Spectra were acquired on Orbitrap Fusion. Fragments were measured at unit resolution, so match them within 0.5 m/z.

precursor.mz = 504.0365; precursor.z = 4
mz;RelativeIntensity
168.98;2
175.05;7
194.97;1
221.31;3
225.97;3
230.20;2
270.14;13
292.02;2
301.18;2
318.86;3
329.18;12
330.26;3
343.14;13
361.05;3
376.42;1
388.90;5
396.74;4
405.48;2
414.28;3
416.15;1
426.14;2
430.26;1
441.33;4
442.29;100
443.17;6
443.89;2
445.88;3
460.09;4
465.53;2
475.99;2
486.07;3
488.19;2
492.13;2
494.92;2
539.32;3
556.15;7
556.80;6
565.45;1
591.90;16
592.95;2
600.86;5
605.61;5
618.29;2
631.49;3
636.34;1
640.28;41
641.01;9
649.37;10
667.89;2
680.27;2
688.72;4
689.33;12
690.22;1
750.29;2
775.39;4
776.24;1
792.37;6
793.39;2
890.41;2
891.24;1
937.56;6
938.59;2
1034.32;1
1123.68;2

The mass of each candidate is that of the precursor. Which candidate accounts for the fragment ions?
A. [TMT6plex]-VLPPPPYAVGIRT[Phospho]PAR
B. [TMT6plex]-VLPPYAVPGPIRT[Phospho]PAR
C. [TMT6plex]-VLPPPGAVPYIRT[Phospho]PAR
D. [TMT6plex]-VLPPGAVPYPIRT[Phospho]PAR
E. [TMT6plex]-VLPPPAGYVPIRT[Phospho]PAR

Candidate E.

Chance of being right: 99%
Interpreted peaks: {"b2": 442.29, "y11-H3PO4++": 591.90, "y3": 343.14, "b3++": 270.14, "b1": 329.18, "y12++": 689.33, "y11++": 641.01, "y1": 175.05, "b2 M+1": 443.17, "y7-H3PO4": 792.37, "y10++": 605.61, "y6-H2O": 775.39, "y7-H3PO4++": 396.74, "b3": 539.32, "a2": 414.28, "y7": 890.41, "y5": 680.27, "y6-H2O M+1": 776.24, "y7 M+1": 891.24}